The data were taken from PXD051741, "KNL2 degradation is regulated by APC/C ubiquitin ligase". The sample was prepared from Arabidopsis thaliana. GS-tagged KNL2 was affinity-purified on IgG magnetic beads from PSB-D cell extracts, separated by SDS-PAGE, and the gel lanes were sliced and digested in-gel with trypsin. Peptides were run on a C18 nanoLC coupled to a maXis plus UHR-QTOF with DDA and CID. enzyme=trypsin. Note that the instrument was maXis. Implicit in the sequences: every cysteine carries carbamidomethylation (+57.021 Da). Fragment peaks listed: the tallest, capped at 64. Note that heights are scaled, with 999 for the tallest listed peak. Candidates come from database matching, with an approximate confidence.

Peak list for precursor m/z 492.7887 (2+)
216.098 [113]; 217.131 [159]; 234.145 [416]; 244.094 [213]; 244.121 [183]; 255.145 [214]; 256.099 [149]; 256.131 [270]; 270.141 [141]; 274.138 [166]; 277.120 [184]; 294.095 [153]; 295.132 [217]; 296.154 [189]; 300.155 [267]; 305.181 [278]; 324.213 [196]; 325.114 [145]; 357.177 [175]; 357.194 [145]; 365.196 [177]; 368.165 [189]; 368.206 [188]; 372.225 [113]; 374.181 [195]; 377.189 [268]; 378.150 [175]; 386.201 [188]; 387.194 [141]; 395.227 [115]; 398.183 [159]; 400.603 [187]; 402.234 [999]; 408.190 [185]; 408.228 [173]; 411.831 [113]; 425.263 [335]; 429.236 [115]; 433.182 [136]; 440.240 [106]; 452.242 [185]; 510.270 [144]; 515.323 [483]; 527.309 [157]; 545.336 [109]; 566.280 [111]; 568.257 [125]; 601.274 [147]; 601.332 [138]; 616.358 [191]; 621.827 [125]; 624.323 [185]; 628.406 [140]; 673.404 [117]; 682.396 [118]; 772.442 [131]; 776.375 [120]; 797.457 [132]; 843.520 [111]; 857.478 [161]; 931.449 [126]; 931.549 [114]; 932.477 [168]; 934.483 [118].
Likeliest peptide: NELILPASK, 0.99
Modifications: none
Precursor error: -2.3 ppm
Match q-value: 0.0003
From protein: Protein RRC1 (RRC1, Q9C5J3)
Protein's organism: Arabidopsis thaliana
Order not fixed by the main ion series: N1-E2, S8-K9
Fragment assignments:
- a(2), 216.098
- y(2), 234.145
- b(2), 244.094
- internal PAS, 256.131
- y(3), 305.181
- b(3), 357.177
- y(4), 402.234
- b(4)-H2O, 452.242
- y(5), 515.323
- y(6), 628.406